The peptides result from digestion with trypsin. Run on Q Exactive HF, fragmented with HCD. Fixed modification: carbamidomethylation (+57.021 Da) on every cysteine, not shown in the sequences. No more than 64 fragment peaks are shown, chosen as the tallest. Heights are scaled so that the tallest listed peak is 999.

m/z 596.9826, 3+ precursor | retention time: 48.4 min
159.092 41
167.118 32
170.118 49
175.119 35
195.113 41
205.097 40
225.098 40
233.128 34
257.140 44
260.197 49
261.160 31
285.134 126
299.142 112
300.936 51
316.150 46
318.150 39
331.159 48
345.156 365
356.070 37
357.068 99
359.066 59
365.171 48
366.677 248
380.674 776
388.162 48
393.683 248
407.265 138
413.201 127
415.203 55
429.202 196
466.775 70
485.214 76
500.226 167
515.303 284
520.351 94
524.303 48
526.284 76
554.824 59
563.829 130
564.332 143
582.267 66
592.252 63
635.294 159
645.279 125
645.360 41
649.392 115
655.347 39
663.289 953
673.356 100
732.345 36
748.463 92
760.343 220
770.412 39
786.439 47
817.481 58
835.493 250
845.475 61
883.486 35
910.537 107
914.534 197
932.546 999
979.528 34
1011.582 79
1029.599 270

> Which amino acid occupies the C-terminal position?
Lysine [K].

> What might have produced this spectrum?
YSHFGAPPPSVEIFLK (confidence 0.99)

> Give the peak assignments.
- 167.118: internal PP-CO
- 195.113: internal PP
- 205.097: internal FG
- 225.098: internal SH
- 257.140: internal HF-CO
- 260.197: y2
- 261.160: internal IF
- 285.134: internal HF
- 316.150: internal SVE
- 380.674: b7 2+
- 388.162: b3
- 407.265: y3
- 413.201: internal PSVE
- 429.202: b8 2+
- 466.775: y8 2+
- 515.303: y9 2+
- 520.351: y4
- 526.284: internal PSVEI
- 554.824: y10-H2O 2+
- 563.829: y10 2+
- 564.332: y10 2+ 13C
- 592.252: b5
- 635.294: b12 2+
- 645.279: b6-H2O
- 649.392: y5
- 663.289: b6
- 673.356: internal PSVEIF
- 732.345: a7
- 748.463: y6
- 760.343: b7
- 817.481: y7-H2O
- 835.493: y7
- 914.534: y8-H2O
- 932.546: y8
- 1011.582: y9-H2O
- 1029.599: y9

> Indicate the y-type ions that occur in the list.
y2, y3, y4, y5, y6, y7, y8, y9 and y10.

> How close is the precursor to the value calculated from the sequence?
theoretical_mz=596.9822; error=+0.7 ppm.